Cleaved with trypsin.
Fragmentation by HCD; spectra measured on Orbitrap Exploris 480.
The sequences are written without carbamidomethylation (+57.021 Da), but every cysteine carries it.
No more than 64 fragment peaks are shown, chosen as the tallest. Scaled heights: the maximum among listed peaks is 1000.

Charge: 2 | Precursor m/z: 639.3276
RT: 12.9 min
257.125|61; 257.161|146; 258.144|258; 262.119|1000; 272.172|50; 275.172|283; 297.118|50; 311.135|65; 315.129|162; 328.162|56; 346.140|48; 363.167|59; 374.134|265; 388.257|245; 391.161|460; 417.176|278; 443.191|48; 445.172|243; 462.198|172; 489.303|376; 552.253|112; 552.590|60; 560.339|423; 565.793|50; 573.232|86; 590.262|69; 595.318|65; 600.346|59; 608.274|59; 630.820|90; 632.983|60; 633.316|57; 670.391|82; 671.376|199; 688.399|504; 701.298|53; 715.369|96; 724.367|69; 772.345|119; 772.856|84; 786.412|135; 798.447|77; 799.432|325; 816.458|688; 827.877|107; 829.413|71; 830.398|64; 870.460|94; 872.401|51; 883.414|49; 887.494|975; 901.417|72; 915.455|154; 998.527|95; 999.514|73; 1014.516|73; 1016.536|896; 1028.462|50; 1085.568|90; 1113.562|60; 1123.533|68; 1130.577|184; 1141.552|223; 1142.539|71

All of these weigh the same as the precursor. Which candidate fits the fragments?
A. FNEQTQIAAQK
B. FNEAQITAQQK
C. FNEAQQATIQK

FNEAQQATIQK, option C. Match counts for b and y ions: 7 for A, 11 for B and 14 for C.

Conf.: 0.99
Marked peaks: int(QQ) at 257.125, y2-H2O at 257.161, y2-NH3 at 258.144, b2 at 262.119, y2 at 275.172, int(NEA-H2O) at 297.118, int(NEA) at 315.129, int(AQQ) at 328.162, a3 at 363.167, b3-NH3 at 374.134, y3 at 388.257, b3 at 391.161, int(NEAQ) at 443.191, b4-NH3 at 445.172, b4 at 462.198, y4 at 489.303, y5 at 560.339, y10^2 at 565.793, b5-NH3 at 573.232, b5 at 590.262, precursor-NH3^2 at 630.820, y6-H2O at 670.391, y6-NH3 at 671.376, y6 at 688.399, y7-H2O at 798.447, y7-NH3 at 799.432, y7 at 816.458, y8-NH3 at 870.460, y8 at 887.494, y9-H2O at 998.527, y9-NH3 at 999.514, y9 at 1016.536, y10-NH3 at 1113.562, y10 at 1130.577